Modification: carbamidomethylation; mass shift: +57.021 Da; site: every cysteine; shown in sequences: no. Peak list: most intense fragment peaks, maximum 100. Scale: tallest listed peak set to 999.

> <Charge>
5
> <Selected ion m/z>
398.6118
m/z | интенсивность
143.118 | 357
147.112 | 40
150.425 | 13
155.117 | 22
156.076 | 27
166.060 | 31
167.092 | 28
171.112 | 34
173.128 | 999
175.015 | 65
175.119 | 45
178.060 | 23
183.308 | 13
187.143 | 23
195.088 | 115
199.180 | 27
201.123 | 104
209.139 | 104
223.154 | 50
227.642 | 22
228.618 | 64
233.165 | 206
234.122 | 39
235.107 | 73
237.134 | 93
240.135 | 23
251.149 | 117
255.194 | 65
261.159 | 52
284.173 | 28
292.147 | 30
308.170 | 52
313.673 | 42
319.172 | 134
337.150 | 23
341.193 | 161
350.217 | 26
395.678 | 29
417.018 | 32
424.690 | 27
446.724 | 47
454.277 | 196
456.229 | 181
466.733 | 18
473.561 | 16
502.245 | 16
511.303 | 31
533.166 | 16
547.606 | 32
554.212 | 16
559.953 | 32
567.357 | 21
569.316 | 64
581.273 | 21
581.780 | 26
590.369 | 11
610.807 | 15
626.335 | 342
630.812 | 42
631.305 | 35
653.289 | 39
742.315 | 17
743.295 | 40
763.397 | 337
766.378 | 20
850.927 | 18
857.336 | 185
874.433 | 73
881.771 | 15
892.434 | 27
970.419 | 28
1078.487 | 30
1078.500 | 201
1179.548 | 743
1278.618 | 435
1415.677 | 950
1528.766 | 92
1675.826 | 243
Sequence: SILFLHVTGEEHGLHGSR
Confidence in the match: very strong, 99%
Could also be: -
Chemical formula: C88H137N27O26; Precursor mass error: -0.1 ppm; Matched intensity: 80%; Bond coverage: 14 of 17; Precursor neutral mass: 1988.023 Da
Fragment assignments: 173.128 -> a2 | 1415.677 -> y13 | 1179.548 -> y11 | 1278.618 -> y12 | 143.118 -> int. GL-CO | 626.335 -> y6 | 763.397 -> y7 | 1675.826 -> y15 | 233.165 -> int. LF-CO | 1078.500 -> y10 | 456.229 -> y4 | 319.172 -> y3 | 251.149 -> int. LH | 195.088 -> int. HG | 209.139 -> int. HV-CO | 201.123 -> b2 | 237.134 -> int. HV | 1528.766 -> y14 | 874.433 -> y8-H2O | 569.316 -> y5 | 228.618 -> y4++ | 308.170 -> int. HGL | 261.159 -> int. LF | 223.154 -> int. LH-CO | 446.724 -> y8++ | 175.119 -> y1 | 313.673 -> y6++ | 630.812 -> y12-H2O++ | 631.305 -> y12-NH3++ | 171.112 -> int. GL | 511.303 -> int. LFLH | 167.092 -> int. HG-CO | 892.434 -> y8 | 581.780 -> y11-H2O++ isotope | 350.217 -> int. LHV | 581.273 -> y11-H2O++ | 502.245 -> y9-H2O++

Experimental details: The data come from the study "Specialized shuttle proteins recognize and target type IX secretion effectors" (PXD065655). The sample derives from Flavobacterium johnsoniae. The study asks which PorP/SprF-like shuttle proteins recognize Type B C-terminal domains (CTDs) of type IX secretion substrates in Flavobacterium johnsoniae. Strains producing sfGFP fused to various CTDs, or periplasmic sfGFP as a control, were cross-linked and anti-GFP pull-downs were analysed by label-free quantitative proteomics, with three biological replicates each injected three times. The sample was digested using trypsin. Instrument of acquisition: Q Exactive Plus. Fragment m/z values are singly charged equivalents where a charge could be assigned, and as recorded otherwise.